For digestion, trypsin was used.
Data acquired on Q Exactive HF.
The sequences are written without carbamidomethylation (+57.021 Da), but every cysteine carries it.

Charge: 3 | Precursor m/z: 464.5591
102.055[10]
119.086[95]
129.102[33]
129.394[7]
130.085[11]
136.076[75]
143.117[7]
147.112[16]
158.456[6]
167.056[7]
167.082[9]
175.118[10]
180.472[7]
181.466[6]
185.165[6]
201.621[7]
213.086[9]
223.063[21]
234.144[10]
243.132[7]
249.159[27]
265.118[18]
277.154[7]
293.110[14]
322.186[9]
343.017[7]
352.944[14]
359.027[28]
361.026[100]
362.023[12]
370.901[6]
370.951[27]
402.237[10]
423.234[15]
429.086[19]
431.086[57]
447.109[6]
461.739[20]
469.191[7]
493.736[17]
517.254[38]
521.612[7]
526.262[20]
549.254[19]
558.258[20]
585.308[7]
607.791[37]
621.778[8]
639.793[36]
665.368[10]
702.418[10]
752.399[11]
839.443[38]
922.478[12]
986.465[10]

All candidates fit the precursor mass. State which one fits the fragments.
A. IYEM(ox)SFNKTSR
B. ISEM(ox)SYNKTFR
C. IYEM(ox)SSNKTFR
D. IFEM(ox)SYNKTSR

The peptide is IYEM(ox)SSNKTFR (C). The matched b and y ions number 8 for A, 5 for B, 11 for C and 2 for D.

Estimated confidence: near certain
Peaks accounted for: 102.055 (Imm-E), 136.076 (Imm-Y), 175.118 (y1), 249.159 (a2), 277.154 (b2), 322.186 (y2), 423.234 (y3), 461.739 (y8-CH4SO²⁺), 493.736 (y8²⁺), 526.262 (y9-CH4SO²⁺), 549.254 (y9-H2O²⁺), 558.258 (y9²⁺), 607.791 (y10-CH4SO²⁺), 639.793 (y10²⁺), 665.368 (y5), 752.399 (y6), 839.443 (y7), 986.465 (y8)